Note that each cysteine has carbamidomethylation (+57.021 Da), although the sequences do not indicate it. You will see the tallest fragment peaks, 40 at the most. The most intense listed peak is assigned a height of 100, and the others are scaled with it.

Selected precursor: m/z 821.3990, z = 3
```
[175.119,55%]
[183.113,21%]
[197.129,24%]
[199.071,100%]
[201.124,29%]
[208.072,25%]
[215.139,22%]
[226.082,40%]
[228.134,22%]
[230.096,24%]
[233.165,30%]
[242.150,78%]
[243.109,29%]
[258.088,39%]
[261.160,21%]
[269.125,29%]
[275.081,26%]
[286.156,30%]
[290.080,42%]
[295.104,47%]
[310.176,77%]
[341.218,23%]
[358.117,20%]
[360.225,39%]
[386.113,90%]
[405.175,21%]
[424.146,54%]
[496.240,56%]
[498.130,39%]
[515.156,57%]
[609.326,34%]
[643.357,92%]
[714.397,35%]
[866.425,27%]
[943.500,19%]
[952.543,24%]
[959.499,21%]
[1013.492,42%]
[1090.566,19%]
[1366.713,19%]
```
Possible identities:
#1 AGIVWVNCSQPCFTQAPWGGVK [fairly high]
Molecular formula: C111H164N30O30S2
Matched intensity: 20%
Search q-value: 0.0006
Explained peaks:
360.225  y4
643.357  y6
714.397  y7
943.500  y9
1090.566  y10
242.150  b3
341.218  b4

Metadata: Cleaved with trypsin. Fragment ions were generated by HCD.